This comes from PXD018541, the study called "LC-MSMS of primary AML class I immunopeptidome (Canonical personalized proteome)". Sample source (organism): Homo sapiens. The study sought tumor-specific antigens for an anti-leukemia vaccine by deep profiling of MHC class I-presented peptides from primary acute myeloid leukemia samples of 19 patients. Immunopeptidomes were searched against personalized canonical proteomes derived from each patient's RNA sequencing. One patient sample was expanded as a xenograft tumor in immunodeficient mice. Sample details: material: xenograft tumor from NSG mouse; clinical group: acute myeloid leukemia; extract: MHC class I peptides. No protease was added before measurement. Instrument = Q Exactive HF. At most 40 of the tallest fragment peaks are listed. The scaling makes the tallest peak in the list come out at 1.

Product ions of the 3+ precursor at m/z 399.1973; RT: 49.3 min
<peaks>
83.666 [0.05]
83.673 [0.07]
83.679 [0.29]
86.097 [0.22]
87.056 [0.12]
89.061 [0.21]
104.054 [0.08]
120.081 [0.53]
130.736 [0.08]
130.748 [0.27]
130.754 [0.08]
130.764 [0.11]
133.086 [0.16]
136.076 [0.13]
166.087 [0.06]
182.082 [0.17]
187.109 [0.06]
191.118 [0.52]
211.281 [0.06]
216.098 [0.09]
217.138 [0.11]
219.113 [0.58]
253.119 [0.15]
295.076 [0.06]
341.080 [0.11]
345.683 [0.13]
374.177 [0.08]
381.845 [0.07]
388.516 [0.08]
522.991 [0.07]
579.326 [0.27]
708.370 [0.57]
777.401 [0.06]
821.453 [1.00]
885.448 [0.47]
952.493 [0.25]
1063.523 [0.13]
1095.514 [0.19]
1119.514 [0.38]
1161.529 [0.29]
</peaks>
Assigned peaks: y1 +F at 166.09; y4 +KRE at 579.33; y5 +E at 708.37; y6 +I at 821.45; y7 +M at 952.49; y5-H2O^2 at 345.68; y8-H2O at 1063.52; a1 at 87.06; a2 at 216.10; internal EMI at 374.18; imm(L/I) at 86.10; imm(M) at 104.05; imm(F) at 120.08
Putative IDs:
- NEMIEKREF - 99%
Precursor mass error: -0.2 ppm
Matched intensity: 42%
Bonds covered: 5 of 8
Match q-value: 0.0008
Source protein: Calcium uptake protein 2, mitochondrial (MICU2, Q8IYU8)
Protein's organism: Homo sapiens
Neutral mass: 1194.570 Da